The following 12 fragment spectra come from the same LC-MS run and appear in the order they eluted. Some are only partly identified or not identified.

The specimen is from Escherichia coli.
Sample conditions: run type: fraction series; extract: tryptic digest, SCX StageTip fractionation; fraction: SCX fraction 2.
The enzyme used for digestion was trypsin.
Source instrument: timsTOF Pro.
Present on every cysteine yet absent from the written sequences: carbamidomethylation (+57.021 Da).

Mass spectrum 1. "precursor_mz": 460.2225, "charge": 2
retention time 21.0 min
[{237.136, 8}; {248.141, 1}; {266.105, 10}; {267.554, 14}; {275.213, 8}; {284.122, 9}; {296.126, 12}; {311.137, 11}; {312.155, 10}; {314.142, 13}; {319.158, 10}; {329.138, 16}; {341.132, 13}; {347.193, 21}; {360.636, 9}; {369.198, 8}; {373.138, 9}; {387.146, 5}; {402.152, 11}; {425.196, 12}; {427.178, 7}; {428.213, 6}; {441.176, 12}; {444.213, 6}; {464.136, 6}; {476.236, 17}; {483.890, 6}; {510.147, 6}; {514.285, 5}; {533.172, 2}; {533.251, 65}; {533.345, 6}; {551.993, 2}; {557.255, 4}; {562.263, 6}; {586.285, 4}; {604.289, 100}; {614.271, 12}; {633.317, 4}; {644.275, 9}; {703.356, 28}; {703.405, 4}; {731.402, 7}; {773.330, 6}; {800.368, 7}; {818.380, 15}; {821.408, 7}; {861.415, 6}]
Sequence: TDVAGEAEK
Est. probability: 99%
Peak identities:
347.193: y3
444.213: b5
476.236: y4
533.251: y5
586.285: y6-H2O
604.289: y6
703.356: y7
773.330: b8
800.368: y8-H2O
818.380: y8

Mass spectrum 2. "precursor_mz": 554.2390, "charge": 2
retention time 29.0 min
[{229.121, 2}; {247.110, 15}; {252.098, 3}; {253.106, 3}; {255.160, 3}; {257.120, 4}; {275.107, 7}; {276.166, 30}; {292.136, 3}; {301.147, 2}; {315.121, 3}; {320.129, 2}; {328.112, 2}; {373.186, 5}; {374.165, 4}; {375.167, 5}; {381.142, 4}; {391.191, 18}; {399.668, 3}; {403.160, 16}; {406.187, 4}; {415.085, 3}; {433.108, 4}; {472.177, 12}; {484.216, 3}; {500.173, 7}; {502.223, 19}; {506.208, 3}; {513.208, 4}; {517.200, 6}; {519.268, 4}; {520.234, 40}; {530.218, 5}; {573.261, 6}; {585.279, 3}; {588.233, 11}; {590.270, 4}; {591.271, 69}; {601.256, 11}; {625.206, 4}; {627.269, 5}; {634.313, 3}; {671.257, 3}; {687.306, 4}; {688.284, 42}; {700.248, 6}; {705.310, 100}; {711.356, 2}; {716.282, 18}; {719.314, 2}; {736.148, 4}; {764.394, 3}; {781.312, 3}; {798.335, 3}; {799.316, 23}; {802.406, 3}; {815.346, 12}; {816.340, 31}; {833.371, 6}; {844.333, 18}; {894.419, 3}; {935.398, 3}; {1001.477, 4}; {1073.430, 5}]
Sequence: [Gln->pyro-Glu]-QYQNAEDTR
Est. probability: 99%
Peak identities:
247.110: a2
276.166: y2
373.186: y3-H2O
374.165: y3-NH3
375.167: a3
391.191: y3
403.160: b3
500.173: b4-NH3
502.223: y4-H2O
517.200: b4
520.234: y4
573.261: y5-H2O
588.233: b5
591.271: y5
687.306: y6-H2O
688.284: y6-NH3
700.248: b6-NH3
705.310: y6
816.340: y7-NH3
833.371: y7

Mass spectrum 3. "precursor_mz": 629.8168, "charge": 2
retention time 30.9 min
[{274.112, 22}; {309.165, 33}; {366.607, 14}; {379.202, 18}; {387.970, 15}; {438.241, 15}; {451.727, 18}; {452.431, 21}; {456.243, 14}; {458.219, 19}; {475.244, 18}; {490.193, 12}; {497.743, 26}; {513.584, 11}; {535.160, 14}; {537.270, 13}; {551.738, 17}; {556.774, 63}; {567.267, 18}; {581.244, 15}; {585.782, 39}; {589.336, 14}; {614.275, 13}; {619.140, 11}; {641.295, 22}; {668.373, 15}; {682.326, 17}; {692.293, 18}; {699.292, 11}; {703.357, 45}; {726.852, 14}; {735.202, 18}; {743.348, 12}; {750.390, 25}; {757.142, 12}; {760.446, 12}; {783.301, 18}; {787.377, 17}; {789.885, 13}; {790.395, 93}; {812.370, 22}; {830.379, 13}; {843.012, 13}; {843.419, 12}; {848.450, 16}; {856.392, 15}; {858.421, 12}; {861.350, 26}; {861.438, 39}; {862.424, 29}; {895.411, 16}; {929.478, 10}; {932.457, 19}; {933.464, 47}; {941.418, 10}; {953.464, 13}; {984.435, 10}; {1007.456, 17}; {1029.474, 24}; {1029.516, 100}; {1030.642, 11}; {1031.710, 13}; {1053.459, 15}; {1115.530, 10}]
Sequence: GATPAASDIQEAK
Est. probability: 99%
Peak identities:
458.219: y4-NH3
475.244: y4
556.774: y11-H2O^2
703.357: y6
790.395: y7
843.419: y8-H2O
861.438: y8
895.411: b10-NH3
932.457: y9
1029.516: y10

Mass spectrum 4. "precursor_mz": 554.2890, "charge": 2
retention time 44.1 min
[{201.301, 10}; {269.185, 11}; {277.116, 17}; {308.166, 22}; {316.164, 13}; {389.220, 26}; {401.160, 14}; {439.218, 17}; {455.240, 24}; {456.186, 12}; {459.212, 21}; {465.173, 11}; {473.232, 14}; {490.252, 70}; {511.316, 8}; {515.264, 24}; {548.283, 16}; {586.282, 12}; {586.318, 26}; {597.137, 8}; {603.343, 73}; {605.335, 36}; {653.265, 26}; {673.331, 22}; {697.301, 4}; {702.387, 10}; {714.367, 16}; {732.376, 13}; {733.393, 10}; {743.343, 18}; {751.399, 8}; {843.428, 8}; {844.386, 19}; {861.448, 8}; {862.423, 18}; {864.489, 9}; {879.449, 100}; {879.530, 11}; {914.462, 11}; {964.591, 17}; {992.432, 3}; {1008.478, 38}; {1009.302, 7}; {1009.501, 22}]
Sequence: VEFEITNGAK
Est. probability: 90%
Peak identities:
389.220: y4
473.232: y5-NH3
586.318: y6-NH3
603.343: y6
714.367: y7-H2O
732.376: y7
861.448: y8-H2O
862.423: y8-NH3
879.449: y8

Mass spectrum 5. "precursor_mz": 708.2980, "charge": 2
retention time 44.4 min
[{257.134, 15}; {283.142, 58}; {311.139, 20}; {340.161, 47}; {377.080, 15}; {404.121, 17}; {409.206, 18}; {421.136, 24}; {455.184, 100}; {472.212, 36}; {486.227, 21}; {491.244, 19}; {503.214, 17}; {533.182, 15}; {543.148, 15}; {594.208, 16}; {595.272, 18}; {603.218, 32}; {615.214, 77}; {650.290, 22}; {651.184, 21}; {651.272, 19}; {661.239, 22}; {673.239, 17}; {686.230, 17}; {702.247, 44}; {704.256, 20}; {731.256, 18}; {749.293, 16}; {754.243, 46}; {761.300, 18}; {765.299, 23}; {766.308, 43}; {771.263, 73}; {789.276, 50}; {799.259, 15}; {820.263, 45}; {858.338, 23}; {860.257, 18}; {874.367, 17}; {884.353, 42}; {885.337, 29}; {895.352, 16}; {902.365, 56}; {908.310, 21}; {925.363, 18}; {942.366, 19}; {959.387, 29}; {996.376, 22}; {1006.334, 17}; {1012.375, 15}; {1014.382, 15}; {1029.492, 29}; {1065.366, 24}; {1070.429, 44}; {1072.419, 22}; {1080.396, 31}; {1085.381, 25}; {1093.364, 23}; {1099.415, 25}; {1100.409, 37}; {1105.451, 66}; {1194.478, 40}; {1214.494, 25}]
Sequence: FYPNQDCSSLGQ
Est. probability: 99%
Peak identities:
283.142: a2
311.139: b2
491.244: y5
650.290: b5
651.272: y6
766.308: y7
908.310: b7-NH3
925.363: b7
1012.375: b8
1099.415: b9
1105.451: y10
1194.478: b10-H2O
Probably co-isolated: AQNECGCGESFGV (2+, m/z 707.77): y4 409.206, y6 595.272, b5 603.218, b9 1006.334, b10 1093.364

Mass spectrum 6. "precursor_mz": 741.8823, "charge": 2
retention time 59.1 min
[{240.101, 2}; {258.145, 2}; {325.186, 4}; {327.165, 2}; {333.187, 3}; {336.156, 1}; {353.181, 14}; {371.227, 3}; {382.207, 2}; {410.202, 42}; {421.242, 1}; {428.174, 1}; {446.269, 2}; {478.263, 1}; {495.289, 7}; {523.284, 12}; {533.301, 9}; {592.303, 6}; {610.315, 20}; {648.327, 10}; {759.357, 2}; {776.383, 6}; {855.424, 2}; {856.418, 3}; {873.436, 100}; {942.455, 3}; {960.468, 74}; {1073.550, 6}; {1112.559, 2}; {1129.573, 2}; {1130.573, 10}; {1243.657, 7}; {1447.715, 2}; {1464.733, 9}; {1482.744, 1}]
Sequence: [Gln->pyro-Glu]-QQLGLSPQDSLGTR
Est. probability: 99%
Peak identities:
258.145: GLS internal
325.186: a3
333.187: y3
336.156: b3-NH3
353.181: b3
371.227: LGLS internal
382.207: a4
410.202: b4
428.174: SPQD internal
446.269: y4
495.289: a5
523.284: b5
533.301: y5
592.303: b6-H2O
610.315: b6
648.327: y6
759.357: y7-NH3
776.383: y7
855.424: y8-H2O
856.418: y8-NH3
873.436: y8
942.455: y9-H2O
960.468: y9
1073.550: y10
1112.559: y11-H2O
1130.573: y11
1243.657: y12
1482.744: parent

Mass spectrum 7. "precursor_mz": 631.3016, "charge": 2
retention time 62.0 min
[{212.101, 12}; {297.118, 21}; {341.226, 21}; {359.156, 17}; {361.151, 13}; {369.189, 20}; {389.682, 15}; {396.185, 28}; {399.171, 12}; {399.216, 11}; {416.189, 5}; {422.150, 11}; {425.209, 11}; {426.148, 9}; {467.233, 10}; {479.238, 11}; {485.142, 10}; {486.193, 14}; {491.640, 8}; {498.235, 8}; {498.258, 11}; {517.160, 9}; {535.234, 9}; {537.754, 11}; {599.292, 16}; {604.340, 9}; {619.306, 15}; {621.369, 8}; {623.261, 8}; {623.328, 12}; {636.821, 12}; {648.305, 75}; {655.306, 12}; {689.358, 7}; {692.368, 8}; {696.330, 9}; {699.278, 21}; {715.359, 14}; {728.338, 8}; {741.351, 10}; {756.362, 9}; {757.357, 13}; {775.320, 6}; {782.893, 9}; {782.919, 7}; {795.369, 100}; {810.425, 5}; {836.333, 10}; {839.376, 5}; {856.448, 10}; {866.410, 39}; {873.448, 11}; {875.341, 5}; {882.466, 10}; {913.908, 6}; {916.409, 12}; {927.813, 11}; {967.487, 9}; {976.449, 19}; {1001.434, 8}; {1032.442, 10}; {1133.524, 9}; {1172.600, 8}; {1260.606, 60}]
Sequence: [Gln->pyro-Glu]-QQGVAFPNDFR
Est. probability: 90%
Peak identities:
212.101: a2
297.118: b3
396.185: b4
648.305: y5
795.369: y6
866.410: y7
1133.524: y10-NH3

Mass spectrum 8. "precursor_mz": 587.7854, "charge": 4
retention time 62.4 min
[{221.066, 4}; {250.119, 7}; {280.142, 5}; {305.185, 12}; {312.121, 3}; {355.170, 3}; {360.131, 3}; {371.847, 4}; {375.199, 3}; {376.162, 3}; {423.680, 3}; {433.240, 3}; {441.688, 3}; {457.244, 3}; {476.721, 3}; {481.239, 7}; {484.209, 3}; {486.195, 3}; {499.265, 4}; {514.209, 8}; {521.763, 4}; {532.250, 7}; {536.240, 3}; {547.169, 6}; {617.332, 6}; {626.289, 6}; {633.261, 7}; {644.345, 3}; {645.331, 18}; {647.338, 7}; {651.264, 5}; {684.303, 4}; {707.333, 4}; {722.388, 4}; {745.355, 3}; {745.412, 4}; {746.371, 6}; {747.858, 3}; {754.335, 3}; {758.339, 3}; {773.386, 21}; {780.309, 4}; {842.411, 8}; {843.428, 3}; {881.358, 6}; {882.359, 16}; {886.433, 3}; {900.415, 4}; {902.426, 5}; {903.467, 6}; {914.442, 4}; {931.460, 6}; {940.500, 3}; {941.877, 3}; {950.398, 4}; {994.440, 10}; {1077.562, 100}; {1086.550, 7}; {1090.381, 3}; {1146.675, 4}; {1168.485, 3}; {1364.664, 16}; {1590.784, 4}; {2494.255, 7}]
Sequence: NYLTEHPEATDPRDYLQSAK
Est. probability: 90%
Peak identities:
250.119: a2
305.185: y3
433.240: y4
481.239: LTEH internal
484.209: b8-NH3^2
514.209: PEATD internal
532.250: PRDY internal
645.331: PRDYL internal
745.355: y19^3
754.335: b13-NH3^2
758.339: b6
773.386: PRDYLQ internal
1077.562: y9
1364.664: y12
1590.784: y14

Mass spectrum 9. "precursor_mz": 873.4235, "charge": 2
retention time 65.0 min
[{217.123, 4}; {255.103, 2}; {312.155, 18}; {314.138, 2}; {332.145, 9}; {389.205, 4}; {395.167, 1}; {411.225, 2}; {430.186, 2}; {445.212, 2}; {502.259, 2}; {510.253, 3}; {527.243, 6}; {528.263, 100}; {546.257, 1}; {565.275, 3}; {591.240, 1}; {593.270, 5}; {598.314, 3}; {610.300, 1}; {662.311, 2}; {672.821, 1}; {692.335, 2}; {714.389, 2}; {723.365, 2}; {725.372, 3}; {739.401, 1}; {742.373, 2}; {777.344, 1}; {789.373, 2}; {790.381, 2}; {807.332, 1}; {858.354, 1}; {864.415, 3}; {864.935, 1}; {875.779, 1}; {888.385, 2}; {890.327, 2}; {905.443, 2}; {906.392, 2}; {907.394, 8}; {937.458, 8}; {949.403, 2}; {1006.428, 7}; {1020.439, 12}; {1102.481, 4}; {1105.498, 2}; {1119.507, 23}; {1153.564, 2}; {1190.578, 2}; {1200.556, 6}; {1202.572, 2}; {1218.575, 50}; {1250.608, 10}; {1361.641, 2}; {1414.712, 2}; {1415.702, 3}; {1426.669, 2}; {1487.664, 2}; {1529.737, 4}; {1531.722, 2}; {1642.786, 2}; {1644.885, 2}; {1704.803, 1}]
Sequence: VLGCYPSENVVPVDPT
Est. probability: 90%
Peak identities:
312.155: PVD internal
314.138: y3-H2O
332.145: y3
411.225: VPVD internal
510.253: y5-H2O
527.243: PSENV internal
528.263: y5
565.275: a5
593.270: b5
777.344: b7
864.415: parent-H2O^2
888.385: b8-H2O
906.392: b8
1020.439: b9
1102.481: b10-NH3
1119.507: b10
1153.564: y11
1190.578: a11
1200.556: b11-H2O
1218.575: b11
1414.712: b13
1529.737: b14

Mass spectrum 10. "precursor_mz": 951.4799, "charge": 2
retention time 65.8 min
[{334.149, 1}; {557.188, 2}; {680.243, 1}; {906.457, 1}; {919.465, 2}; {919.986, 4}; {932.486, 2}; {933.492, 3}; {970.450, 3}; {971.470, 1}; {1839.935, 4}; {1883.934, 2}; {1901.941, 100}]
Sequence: SVM[Oxidation]IDASHLPFAQNISR
Est. probability: 60%
Peak identities:
334.149: b3
932.486: y8
970.450: b9

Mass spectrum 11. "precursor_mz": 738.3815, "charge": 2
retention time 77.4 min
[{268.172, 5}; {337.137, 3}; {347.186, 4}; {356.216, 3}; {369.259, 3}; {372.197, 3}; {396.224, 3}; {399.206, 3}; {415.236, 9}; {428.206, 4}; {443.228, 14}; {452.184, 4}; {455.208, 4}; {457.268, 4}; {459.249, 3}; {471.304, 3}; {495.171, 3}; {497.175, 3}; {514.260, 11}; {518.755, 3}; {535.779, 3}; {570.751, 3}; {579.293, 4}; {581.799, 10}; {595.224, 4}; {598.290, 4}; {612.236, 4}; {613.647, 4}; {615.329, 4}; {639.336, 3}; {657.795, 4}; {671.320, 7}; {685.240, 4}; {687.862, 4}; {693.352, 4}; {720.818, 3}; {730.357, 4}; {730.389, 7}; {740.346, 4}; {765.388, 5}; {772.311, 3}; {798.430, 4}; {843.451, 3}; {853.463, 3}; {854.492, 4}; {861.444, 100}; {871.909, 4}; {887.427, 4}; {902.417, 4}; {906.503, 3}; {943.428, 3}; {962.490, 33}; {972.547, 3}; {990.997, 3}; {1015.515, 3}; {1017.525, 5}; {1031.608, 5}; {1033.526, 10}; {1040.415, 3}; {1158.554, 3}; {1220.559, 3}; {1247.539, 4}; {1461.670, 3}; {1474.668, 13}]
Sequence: [Gln->pyro-Glu]-QAIFATPAFQVDGK
Est. probability: 90%
Peak identities:
443.228: b4
514.260: b5
581.799: y11-H2O^2
598.290: b6-NH3
693.352: y6
765.388: b8-H2O
861.444: y8
962.490: y9
1015.515: y10-H2O
1033.526: y10

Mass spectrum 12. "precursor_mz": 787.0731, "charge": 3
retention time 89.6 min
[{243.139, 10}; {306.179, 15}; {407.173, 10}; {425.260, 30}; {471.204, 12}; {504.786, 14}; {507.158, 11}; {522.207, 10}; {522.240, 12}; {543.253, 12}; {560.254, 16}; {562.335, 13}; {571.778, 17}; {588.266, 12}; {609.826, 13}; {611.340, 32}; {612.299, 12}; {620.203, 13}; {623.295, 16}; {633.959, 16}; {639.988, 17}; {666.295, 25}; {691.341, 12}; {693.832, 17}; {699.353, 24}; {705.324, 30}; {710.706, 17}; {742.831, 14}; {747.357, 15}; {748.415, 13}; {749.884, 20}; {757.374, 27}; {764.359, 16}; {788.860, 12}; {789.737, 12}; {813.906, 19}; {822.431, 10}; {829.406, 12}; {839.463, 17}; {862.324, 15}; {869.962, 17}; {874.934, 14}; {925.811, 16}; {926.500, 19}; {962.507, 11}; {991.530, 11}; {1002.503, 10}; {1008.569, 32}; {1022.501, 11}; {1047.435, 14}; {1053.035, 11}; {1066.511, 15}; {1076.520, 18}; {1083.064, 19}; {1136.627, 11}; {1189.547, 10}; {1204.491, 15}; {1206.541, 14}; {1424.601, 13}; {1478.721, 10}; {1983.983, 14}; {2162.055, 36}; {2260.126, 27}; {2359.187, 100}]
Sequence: VPYNFLEVNM[Oxidation]QGIQVWHLR
Est. probability: 90%
Peak identities:
306.179: y4^2
425.260: y3
504.786: y8^2
611.340: y4
699.353: y11^2
764.359: PYNFLE internal
869.962: y14^2
962.507: b8
991.530: y8-NH3
1008.569: y8
1076.520: b9
1136.627: y9
1206.541: b10-NH3
2260.126: y18
2359.187: parent